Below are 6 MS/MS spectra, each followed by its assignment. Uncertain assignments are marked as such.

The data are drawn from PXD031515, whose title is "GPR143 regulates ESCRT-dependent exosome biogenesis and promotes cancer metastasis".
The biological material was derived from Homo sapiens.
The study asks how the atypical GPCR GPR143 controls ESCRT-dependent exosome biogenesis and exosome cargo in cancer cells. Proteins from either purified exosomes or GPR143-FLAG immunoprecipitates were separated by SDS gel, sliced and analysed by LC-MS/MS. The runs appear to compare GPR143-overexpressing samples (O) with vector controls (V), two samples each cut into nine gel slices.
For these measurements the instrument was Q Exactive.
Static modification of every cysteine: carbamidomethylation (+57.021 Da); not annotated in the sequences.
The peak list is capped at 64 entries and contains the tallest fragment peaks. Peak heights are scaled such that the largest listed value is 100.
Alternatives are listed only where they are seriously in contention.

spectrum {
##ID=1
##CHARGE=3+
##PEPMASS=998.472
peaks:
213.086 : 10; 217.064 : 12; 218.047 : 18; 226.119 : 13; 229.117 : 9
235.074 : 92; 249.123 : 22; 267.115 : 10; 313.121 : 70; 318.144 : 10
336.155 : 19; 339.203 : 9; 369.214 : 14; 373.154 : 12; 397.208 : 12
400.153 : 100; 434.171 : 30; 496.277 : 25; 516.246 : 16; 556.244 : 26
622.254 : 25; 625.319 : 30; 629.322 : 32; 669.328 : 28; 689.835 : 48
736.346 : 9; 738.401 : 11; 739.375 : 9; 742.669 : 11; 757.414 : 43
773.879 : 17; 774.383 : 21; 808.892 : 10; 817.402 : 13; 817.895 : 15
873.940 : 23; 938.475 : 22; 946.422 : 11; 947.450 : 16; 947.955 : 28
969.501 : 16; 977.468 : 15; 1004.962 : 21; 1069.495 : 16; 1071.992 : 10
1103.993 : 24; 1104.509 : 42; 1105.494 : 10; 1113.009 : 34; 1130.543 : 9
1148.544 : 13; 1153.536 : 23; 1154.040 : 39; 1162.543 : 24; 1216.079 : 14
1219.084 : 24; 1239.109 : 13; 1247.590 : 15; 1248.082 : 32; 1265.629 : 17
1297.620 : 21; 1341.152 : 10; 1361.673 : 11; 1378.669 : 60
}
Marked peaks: int. PD (213.086) | int. SM[Oxidation]-18 (217.064) | int. SM[Oxidation] (235.074) | y2-64 (249.123) | y2 (313.121) | y3-64 (336.155) | int. PASI (369.214) | y3 (400.153) | b4 (516.246) | y5 (556.244) | int. PDFFD (622.254) | b5 (629.322) | y6 (669.328) | b11^2 (689.835) | b6 (757.414) | b13^2 (773.879) | b13^2 isotope (774.383) | b14-17^2 (808.892) | b14^2 (817.402) | b14^2 isotope (817.895) | b15^2 (873.940) | b16^2 (947.450) | b16^2 isotope (947.955) | b8 (969.501) | b17^2 (1004.962) | b18^2 (1069.495) | b19-18^2 (1103.993) | b19-17^2 (1104.509) | b19^2 (1113.009) | b20-18^2 (1153.536) | b20-17^2 (1154.040) | b20^2 (1162.543) | b21^2 (1219.084) | b22^2 (1247.590) | b22^2 isotope (1248.082) | b11 (1378.669)
Match: ERTELKPDFFDPASIM[Oxidation]DESVLGVSM[Oxidation]F via the M+1 peak
Chance of being right: 0.99
Theoretical neutral mass: 2991.3882 Da | Explained intensity: 73% | Protein's organism: Homo sapiens | Neutral mass: 2992.394 Da (M+1 peak)

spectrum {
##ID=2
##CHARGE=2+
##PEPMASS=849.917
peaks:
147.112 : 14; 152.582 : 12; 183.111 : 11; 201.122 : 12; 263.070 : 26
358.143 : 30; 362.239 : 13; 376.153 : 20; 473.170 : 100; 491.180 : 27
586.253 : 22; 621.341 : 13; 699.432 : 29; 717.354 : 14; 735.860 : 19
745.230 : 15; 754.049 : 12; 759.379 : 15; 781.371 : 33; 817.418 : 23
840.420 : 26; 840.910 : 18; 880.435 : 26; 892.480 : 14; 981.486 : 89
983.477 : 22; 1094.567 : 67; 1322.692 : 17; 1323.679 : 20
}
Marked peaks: y1 (147.112) | a2 (201.122) | int. M[Oxidation]D (263.070) | b3-18 (358.143) | y3 (362.239) | b3 (376.153) | b4-18 (473.170) | b4 (491.180) | b5-18 (586.253) | y5 (621.341) | b6 (717.354) | y6 (781.371) | p-64^2 (817.418) | p-18^2 (840.420) | p-17^2 (840.910) | y7 (880.435) | y8 (981.486) | y9 (1094.567) | y11 (1322.692) | y11 isotope (1323.679)
Match: EVM[Oxidation]DLITVCCVSKK via the M+1 peak
Chance of being right: 0.99
Theoretical neutral mass: 1696.8198 Da | Explained intensity: 80% | Protein's organism: Homo sapiens | Neutral mass: 1697.819 Da (M+1 peak)

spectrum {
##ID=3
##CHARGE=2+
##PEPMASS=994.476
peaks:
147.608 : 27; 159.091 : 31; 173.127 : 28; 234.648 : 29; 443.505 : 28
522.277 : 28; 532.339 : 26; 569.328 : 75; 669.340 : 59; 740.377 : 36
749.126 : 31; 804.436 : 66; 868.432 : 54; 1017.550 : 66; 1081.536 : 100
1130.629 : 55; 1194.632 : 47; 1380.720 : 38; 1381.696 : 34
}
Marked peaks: none
Match: none found
Neutral mass: 1986.937 Da

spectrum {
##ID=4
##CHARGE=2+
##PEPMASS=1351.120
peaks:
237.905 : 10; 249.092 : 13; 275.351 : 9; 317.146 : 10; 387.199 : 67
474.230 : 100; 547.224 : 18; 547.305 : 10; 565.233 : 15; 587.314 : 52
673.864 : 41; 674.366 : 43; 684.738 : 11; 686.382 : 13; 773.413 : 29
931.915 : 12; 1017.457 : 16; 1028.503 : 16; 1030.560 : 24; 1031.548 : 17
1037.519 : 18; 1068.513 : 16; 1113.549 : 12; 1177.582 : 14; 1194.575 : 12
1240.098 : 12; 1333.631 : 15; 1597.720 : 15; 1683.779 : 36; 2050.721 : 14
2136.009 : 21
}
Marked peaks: none
Match: none found
Neutral mass: 2700.225 Da

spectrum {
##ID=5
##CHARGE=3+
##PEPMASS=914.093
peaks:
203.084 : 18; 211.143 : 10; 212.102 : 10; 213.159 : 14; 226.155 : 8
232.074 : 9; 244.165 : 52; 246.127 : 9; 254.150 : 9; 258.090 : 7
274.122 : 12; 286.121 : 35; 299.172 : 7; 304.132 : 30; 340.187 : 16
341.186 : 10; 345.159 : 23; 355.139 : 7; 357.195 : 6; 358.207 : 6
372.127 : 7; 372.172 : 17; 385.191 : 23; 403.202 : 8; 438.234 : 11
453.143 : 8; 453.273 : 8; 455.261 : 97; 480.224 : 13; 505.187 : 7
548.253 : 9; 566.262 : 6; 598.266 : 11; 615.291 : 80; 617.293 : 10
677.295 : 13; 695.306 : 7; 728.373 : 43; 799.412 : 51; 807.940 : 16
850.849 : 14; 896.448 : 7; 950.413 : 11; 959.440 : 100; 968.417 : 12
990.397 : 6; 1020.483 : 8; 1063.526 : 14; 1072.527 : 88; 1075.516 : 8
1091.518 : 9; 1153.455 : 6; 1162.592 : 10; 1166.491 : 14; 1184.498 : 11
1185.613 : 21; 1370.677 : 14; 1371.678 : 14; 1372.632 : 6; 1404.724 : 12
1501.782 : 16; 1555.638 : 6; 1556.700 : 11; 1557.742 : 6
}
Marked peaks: b2 (203.084) | int. PN (212.102) | y2-18 (226.155) | int. CA (232.074) | y2 (244.165) | int. CL-28 (246.127) | int. CP (258.090) | int. CL (274.122) | b3-18 (286.121) | int. GQI (299.172) | b3 (304.132) | y3-17 (341.186) | int. LCA (345.159) | y3 (358.207) | int. CPN (372.127) | int. WGQ (372.172) | b4-18 (385.191) | b4 (403.202) | y4-17 (438.234) | int. YEC (453.143) | y4 (455.261) | y8^2 (480.224) | int. CAIC (505.187) | b5-18 (548.253) | b5 (566.262) | y5-17 (598.266) | y5 (615.291) | b6-18 (677.295) | b6 (695.306) | y6 (728.373) | y7 (799.412) | b8-18 (950.413) | y8 (959.440) | b8 (968.417) | y9 (1072.527) | b10-18 (1166.491) | b10 (1184.498) | y10 (1185.613) | y12 (1370.677) | y12 isotope (1371.678) | b13 (1555.638)
Match: AMTVYECLSEWGQILCAICPNPK
Chance of being right: 0.99
Theoretical neutral mass: 2739.2529 Da | Explained intensity: 80% | Protein's organism: Homo sapiens | Neutral mass: 2739.257 Da

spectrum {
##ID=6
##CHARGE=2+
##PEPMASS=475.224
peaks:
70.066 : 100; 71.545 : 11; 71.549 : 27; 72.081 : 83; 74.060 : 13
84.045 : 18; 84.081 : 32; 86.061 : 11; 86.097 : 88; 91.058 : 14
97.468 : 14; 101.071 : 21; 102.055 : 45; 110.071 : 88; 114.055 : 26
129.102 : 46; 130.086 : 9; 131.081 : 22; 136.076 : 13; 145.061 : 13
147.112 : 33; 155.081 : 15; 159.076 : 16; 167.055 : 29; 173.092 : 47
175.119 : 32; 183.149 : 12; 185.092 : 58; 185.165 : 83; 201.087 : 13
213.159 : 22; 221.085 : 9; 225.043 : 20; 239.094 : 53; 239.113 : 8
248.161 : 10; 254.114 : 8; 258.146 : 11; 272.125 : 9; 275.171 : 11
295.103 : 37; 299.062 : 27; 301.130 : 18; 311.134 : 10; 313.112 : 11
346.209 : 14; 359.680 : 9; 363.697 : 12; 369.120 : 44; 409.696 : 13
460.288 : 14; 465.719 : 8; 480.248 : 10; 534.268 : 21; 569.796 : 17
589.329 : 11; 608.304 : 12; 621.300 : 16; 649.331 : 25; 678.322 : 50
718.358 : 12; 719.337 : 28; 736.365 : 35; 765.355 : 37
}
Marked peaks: a1 (86.061) | Imm-L/I (86.097) | b1 (114.055) | y1 (175.119) | b2 (185.092) | b4-18 (311.134) | y8-18^2 (409.696) | y5 (621.300) | y7 (765.355)
Match: [Acetyl]-AAGSM[Oxidation]DLAR
Chance of being right: 0.90
Runners-up: [Acetyl]-AASGM[Oxidation]DLAR (prob. 0.10)
Theoretical neutral mass: 948.4335 Da | Explained intensity: 17% | Neutral mass: 948.433 Da